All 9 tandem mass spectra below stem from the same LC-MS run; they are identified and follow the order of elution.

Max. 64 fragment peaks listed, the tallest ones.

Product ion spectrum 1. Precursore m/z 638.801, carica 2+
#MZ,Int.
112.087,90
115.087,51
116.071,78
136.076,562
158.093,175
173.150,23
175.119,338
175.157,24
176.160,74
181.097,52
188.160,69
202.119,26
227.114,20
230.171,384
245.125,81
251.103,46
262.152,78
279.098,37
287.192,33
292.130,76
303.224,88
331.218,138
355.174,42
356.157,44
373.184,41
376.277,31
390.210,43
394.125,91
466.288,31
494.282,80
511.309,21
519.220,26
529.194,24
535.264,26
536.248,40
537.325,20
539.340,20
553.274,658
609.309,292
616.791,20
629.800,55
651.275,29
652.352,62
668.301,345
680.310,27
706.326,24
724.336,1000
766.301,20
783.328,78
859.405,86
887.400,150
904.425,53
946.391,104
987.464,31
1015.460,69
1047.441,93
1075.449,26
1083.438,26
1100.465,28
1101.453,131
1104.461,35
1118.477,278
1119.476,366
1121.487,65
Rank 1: [+229.1629]-TYDDYQSR
How sure: 0.99
Competing matches: none close
Modifications: a TMT 6/10/11-plex tag on the N-terminus
Ions assigned: 175.119 (y1+ +R); 262.152 (y2+ +S); 390.210 (y3+ +Q); 553.274 (y4+ +Y); 668.301 (y5+ +D); 783.328 (y6+ +D); 946.391 (y7+ +Y); 331.218 (b1+ +[+229.1629]-T); 494.282 (b2+ +Y); 609.309 (b3+ +D); 724.336 (b4+ +D); 887.400 (b5+ +Y); 1015.460 (b6+ +Q); 158.093 (y1-NH3+); 245.125 (y2-NH3+); 373.184 (y3-NH3+); 535.264 (y4-H2O+); 536.248 (y4-NH3+); 651.275 (y5-NH3+); 766.301 (y6-NH3+); 706.326 (b4-H2O+); 303.224 (a1+); 466.288 (a2+); 859.405 (a5+); 987.464 (a6+); 629.800 (parent-H2O++); 251.103 (YD-CO internal); 279.098 (YD internal); 292.130 (YQ internal); 394.125 (YDD internal); 112.087 (imm R-NH3); 136.076 (imm Y); 230.171 (intact tag)

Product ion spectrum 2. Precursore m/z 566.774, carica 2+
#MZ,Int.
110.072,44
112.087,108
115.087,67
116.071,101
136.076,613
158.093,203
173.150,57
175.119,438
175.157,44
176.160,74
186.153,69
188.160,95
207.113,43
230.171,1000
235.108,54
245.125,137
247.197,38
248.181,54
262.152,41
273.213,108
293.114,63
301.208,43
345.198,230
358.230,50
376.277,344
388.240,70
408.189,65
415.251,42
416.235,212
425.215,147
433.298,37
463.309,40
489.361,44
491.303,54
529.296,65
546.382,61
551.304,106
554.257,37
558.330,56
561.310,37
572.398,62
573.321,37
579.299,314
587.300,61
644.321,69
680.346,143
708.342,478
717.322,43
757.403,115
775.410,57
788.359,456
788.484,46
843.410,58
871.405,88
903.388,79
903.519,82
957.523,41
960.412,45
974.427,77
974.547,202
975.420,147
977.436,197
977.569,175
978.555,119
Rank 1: [+229.1629]-DAYEYSR
How sure: 0.99
Competing matches: none close
Modifications: a TMT 6/10/11-plex tag on the N-terminus
Ions assigned: 175.119 (y1+ +R); 262.152 (y2+ +S); 425.215 (y3+ +Y); 554.257 (y4+ +E); 717.322 (y5+ +Y); 788.359 (y6+ +A); 345.198 (b1+ +[+229.1629]-D); 416.235 (b2+ +A); 579.299 (b3+ +Y); 708.342 (b4+ +E); 871.405 (b5+ +Y); 158.093 (y1-NH3+); 245.125 (y2-NH3+); 408.189 (y3-NH3+); 388.240 (a2+); 551.304 (a3+); 680.346 (a4+); 843.410 (a5+); 207.113 (AY-CO internal); 235.108 (AY internal); 293.114 (YE internal); 112.087 (imm R-NH3); 136.076 (imm Y); 230.171 (intact tag)

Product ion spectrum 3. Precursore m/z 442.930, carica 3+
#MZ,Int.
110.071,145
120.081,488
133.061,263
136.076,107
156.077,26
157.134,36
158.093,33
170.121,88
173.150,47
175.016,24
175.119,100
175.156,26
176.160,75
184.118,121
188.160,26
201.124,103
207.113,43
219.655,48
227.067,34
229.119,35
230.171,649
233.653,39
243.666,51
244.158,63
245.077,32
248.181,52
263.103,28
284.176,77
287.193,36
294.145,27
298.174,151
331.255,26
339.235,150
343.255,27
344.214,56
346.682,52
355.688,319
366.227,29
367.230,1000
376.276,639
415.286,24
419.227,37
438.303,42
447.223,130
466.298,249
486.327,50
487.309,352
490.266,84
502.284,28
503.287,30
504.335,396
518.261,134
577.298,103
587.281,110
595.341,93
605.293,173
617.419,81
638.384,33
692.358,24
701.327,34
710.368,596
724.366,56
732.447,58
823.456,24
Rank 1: [+229.1629]-HVEDLQK[+229.1629]
How sure: 0.99
Competing matches: none close
Modifications: a TMT 6/10/11-plex tag on the N-terminus and a TMT 6/10/11-plex tag on K7
Ions assigned: 376.276 (y1+ +K[+229.1629]); 504.335 (y2+ +Q); 617.419 (y3+ +L); 732.447 (y4+ +D); 367.230 (b1+ +[+229.1629]-H); 184.118 (b1++); 466.298 (b2+ +V); 233.653 (b2++); 595.341 (b3+ +E); 298.174 (b3++); 710.368 (b4+ +D); 355.688 (b4++); 823.456 (b5+ +L); 486.327 (y2-H2O+); 487.309 (y2-NH3+); 244.158 (y2-NH3++); 692.358 (b4-H2O+); 346.682 (b4-H2O++); 339.235 (a1+); 438.303 (a2+); 201.124 (VE-CO internal); 227.067 (ED-H2O internal); 229.119 (VE internal); 245.077 (ED internal); 110.071 (imm H); 230.171 (intact tag)

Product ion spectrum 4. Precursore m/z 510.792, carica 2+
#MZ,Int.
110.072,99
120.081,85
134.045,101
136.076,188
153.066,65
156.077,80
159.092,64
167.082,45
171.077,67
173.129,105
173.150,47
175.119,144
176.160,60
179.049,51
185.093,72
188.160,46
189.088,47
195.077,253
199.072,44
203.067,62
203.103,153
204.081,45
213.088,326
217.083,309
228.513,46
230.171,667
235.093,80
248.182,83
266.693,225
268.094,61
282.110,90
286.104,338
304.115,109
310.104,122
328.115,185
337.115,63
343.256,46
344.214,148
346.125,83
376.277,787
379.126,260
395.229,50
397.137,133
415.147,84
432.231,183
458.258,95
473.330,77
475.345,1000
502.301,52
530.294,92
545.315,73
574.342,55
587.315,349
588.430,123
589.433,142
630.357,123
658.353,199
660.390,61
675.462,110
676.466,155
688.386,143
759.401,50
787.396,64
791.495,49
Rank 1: [+42.0106]-STDSIVK[+229.1629]
How sure: 0.98
Competing matches: none close
Modifications: acetylation on the N-terminus and a TMT 6/10/11-plex tag on K7
Ions assigned: 376.277 (y1+ +K[+229.1629]); 475.345 (y2+ +V); 588.430 (y3+ +I); 675.462 (y4+ +S); 346.125 (b3+ +[+42.0106]-STD); 213.088 (b2-H2O+); 328.115 (b3-H2O+); 415.147 (b4-H2O+); 203.103 (a2+); 286.104 (TDS-H2O internal); 304.115 (TDS internal); 230.171 (intact tag)

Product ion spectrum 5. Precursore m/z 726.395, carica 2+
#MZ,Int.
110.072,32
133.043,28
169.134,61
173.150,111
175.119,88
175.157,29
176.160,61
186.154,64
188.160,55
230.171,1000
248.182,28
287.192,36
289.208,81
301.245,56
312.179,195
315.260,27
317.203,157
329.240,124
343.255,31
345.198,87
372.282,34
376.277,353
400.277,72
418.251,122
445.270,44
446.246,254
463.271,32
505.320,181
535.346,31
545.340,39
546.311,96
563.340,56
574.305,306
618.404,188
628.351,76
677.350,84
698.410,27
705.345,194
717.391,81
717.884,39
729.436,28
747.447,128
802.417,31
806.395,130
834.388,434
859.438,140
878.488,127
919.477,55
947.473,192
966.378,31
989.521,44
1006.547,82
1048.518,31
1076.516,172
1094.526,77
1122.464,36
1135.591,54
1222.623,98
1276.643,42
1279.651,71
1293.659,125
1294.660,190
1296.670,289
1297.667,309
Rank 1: [+229.1629]-SEQMELEK[+229.1629]
How sure: 0.99
Competing matches: none close
Modifications: a TMT 6/10/11-plex tag on the N-terminus and a TMT 6/10/11-plex tag on K8
Ions assigned: 376.277 (y1+ +K[+229.1629]); 505.320 (y2+ +E); 618.404 (y3+ +L); 747.447 (y4+ +E); 878.488 (y5+ +M); 1006.547 (y6+ +Q); 1135.591 (y7+ +E); 317.203 (b1+ +[+229.1629]-S); 446.246 (b2+ +E); 574.305 (b3+ +Q); 705.345 (b4+ +M); 834.388 (b5+ +E); 947.473 (b6+ +L); 1076.516 (b7+ +E); 729.436 (y4-H2O+); 989.521 (y6-NH3+); 289.208 (a1+); 418.251 (a2+); 546.311 (a3+); 677.350 (a4+); 806.395 (a5+); 919.477 (a6+); 1048.518 (a7+); 717.391 (parent-H2O++); 717.884 (parent-NH3++); 230.171 (intact tag)

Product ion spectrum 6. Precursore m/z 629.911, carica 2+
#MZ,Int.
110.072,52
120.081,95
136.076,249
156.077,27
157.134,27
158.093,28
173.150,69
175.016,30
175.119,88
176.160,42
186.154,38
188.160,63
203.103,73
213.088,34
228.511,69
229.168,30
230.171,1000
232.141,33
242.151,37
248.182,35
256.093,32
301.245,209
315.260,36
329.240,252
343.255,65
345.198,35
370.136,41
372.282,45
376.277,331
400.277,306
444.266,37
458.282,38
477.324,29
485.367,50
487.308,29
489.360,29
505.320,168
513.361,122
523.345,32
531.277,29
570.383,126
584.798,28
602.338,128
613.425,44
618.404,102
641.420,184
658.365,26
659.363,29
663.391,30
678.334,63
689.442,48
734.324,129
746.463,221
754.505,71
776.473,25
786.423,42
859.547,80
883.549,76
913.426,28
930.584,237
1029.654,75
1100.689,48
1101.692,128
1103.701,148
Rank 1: [+229.1629]-VALGALEK[+229.1629]
How sure: 0.99
Competing matches: none close
Modifications: a TMT 6/10/11-plex tag on the N-terminus and a TMT 6/10/11-plex tag on K8
Ions assigned: 376.277 (y1+ +K[+229.1629]); 505.320 (y2+ +E); 618.404 (y3+ +L); 689.442 (y4+ +A); 746.463 (y5+ +G); 859.547 (y6+ +L); 930.584 (y7+ +A); 329.240 (b1+ +[+229.1629]-V); 400.277 (b2+ +A); 513.361 (b3+ +L); 570.383 (b4+ +G); 641.420 (b5+ +A); 754.505 (b6+ +L); 883.549 (b7+ +E); 487.308 (y2-H2O+); 301.245 (a1+); 372.282 (a2+); 485.367 (a3+); 613.425 (a5+); 242.151 (ALG internal); 230.171 (intact tag)

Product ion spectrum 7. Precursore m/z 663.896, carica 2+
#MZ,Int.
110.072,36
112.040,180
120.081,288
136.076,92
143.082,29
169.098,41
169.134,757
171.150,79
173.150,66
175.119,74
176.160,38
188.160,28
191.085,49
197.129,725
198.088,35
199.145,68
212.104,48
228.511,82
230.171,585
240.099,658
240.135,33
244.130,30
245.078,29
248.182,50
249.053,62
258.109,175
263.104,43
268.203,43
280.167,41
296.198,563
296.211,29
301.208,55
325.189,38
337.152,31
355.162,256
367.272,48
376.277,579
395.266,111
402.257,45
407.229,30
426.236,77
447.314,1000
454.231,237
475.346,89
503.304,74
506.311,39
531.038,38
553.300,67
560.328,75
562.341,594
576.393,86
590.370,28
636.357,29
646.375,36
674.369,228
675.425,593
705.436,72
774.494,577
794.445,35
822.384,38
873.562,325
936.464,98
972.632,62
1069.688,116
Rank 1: [+42.0106]-SQPVVVIDAK[+229.1629]
How sure: 0.99
Competing matches: none close
Modifications: acetylation on the N-terminus and a TMT 6/10/11-plex tag on K10
Ions assigned: 376.277 (y1+ +K[+229.1629]); 447.314 (y2+ +A); 562.341 (y3+ +D); 675.425 (y4+ +I); 774.494 (y5+ +V); 873.562 (y6+ +V); 972.632 (y7+ +V); 1069.688 (y8+ +P); 258.109 (b2+ +[+42.0106]-SQ); 355.162 (b3+ +P); 454.231 (b4+ +V); 553.300 (b5+ +V); 590.370 (y9-H2O++); 240.099 (b2-H2O+); 337.152 (b3-H2O+); 426.236 (a4+); 169.134 (PV-CO internal); 171.150 (VV-CO internal); 197.129 (PV internal); 199.145 (VV internal); 296.198 (PVV internal); 325.189 (QPV internal); 395.266 (PVVV internal); 230.171 (intact tag)

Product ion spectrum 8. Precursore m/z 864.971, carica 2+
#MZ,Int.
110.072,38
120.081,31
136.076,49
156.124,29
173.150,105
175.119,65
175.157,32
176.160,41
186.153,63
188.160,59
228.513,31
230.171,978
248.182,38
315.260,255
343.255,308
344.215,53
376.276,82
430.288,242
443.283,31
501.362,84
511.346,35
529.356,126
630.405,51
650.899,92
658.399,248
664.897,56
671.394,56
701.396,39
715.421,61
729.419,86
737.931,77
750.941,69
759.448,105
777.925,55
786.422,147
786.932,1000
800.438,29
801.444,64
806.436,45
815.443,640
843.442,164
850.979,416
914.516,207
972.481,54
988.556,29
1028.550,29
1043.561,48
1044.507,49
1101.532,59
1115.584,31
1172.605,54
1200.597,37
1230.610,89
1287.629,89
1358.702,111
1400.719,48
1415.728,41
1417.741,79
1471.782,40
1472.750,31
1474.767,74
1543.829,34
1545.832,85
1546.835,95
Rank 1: [+229.1629]-NVVELEDVQEAVR
How sure: 0.90
Competing matches: none close
Modifications: a TMT 6/10/11-plex tag on the N-terminus
Ions assigned: 175.119 (y1+ +R); 701.396 (y6+); 344.215 (b1+ +[+229.1629]-N); 443.283 (b2+ +V); 671.394 (b4+ +VE); 1028.550 (b7+ +LED); 230.171 (intact tag)

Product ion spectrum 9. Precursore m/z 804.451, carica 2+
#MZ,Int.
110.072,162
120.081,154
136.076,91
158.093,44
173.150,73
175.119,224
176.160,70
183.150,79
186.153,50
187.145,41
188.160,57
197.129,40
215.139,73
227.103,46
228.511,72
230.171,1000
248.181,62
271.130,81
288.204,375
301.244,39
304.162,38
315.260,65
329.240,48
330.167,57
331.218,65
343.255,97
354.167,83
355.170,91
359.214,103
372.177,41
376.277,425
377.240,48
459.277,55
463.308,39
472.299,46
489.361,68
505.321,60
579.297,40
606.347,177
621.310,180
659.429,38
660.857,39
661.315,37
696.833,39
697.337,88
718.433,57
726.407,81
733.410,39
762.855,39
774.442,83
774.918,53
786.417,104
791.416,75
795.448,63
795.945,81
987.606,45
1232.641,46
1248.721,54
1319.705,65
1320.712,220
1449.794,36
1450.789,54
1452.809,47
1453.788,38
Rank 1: [+229.1629]-FEDLGVGGLDK[+229.1629]
How sure: 0.99
Competing matches: none close
Modifications: a TMT 6/10/11-plex tag on the N-terminus and a TMT 6/10/11-plex tag on K11
Ions assigned: 376.277 (y1+ +K[+229.1629]); 718.433 (y5+); 987.606 (y8+ +LGV); 377.240 (b1+ +[+229.1629]-F); 621.310 (b3+ +ED); 791.416 (b5+ +LG); 1232.641 (b10+); 795.448 (parent-H2O++); 795.945 (parent-NH3++); 120.081 (imm F); 230.171 (intact tag)

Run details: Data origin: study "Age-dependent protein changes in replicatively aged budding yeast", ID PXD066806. The sample derives from Saccharomyces cerevisiae. Sample details: strain: BY4743 (diploid); material: isolated nuclei. Protease: trypsin. The experiment used Q Exactive as its mass spectrometer.